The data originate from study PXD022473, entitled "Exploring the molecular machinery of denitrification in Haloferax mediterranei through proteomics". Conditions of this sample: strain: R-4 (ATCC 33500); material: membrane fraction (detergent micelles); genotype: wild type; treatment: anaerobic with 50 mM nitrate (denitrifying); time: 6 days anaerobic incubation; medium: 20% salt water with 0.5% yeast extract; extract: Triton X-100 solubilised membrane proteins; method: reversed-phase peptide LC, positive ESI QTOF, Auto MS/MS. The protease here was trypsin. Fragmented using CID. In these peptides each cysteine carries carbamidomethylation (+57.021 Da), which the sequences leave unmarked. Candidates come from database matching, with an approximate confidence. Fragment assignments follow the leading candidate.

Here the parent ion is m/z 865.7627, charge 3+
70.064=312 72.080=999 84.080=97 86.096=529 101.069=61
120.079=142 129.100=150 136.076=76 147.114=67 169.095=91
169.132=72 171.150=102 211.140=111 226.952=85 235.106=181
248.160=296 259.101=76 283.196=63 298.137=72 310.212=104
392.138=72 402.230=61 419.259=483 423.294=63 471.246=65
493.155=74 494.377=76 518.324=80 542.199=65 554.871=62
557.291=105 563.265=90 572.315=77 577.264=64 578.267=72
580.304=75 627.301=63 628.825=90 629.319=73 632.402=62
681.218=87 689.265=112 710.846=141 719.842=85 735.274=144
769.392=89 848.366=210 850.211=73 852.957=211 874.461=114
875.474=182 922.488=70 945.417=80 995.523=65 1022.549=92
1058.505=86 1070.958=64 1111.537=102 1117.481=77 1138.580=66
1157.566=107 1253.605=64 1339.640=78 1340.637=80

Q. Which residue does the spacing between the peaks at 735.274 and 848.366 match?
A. gap=113.092; residue=leucine or isoleucine (L/I); residue mass=113.084

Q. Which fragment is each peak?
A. 147.114 = y1+ | 248.160 = y2+ | 419.259 = y3+ | 518.324 = y4+ | 875.474 = y7+ | 1022.549 = y8+ | 1339.640 = y11+ | 769.392 = y13++ | 874.461 = y15++ | 995.523 = y17++ | 493.155 = b4+ | 735.274 = b6+ | 848.366 = b7+ | 945.417 = b8+ | 1058.505 = b9+ | 1157.566 = b10+ | 402.230 = y3-NH3+ | 710.846 = y12-H2O++ | 922.488 = y16-NH3++ | 235.106 = a2+ | 310.212 = int PLV | 423.294 = int LPLV | 471.246 = int DLEL | 70.064 = immonium P | 72.080 = immonium V | 84.080 = immonium K-NH3 | 86.096 = immonium L/I | 120.079 = immonium F | 1340.637 = y11+ isotope

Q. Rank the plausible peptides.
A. FDDDLELPLVVSDDFEDLVK[Carbamyl]TK
Chance of being right: 90%
Not ruled out: none found

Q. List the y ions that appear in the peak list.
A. y1, y2, y3, y4, y7, y8, y11, y13, y15 and y17.

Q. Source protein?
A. Large ribosomal subunit protein uL4 (rpl4LP, I3R7Q8), residues 131 to 152.

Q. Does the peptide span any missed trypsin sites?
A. Missed cleavages: none.

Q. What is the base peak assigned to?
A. For m/z 72.080, the assignment is immonium V: the immonium ion of valine.